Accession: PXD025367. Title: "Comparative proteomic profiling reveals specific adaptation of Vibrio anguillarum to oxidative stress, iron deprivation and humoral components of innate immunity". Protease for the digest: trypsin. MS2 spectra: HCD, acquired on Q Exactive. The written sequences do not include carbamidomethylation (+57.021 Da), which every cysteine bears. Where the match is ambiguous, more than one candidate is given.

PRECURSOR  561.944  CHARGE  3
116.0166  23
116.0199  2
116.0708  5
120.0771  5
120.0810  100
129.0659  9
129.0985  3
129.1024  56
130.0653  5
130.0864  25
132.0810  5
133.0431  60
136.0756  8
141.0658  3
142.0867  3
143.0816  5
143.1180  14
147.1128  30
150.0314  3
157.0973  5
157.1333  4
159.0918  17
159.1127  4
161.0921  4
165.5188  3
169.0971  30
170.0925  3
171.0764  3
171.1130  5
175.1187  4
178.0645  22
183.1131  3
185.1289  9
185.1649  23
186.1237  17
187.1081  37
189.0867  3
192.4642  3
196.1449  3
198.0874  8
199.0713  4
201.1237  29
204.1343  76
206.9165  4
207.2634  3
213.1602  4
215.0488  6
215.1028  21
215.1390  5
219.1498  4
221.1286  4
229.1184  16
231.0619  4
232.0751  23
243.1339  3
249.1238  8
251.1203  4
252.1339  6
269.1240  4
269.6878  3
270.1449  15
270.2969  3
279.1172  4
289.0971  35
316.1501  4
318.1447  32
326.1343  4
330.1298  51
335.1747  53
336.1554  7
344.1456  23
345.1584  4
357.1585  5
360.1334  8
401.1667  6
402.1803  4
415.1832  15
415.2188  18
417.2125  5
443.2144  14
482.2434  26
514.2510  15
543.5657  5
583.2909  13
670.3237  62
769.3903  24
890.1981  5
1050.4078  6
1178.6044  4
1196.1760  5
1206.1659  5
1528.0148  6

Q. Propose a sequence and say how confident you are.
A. VDDIACQLVSTFMGK (almost certain)

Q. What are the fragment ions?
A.
120.0810	immonium F
129.1024	y1-H2O
130.0864	y1-NH3
133.0431	immonium C(cam)
147.1128	y1
157.1333	internal-IA-CO
161.0921	internal-ST-CO
171.0764	internal-ST-H2O
185.1289	internal-IA
185.1649	internal-LV-CO
186.1237	y2-H2O
187.1081	a2
189.0867	internal-ST
201.1237	internal-DI-CO
204.1343	y2
213.1602	internal-LV
215.1028	b2
221.1286	internal-TF-CO
229.1184	internal-DI
231.0619	internal-DD
232.0751	internal-AC
249.1238	internal-TF
251.1203	internal-FM-CO
279.1172	internal-FM
289.0971	internal-CQ
318.1447	y3-NH3
330.1298	b3
335.1747	y3
336.1554	internal-STF
344.1456	internal-DDI
345.1584	internal-IAC
360.1334	internal-ACQ
402.1803	internal-CQL
415.1832	internal-DDIA
415.2188	a4
443.2144	b4
482.2434	y4
514.2510	b5
583.2909	y5
670.3237	y6
769.3903	y7

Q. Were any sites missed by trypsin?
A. Zero missed sites.

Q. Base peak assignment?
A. At m/z 120.0810: immonium F, corresponding to the immonium ion of phenylalanine.

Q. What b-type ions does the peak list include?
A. b2, b3, b4 and b5.

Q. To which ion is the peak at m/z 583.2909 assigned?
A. The signal at m/z 583.2909 corresponds to y5, namely the last 5 residues (TFMGK), charge 1+.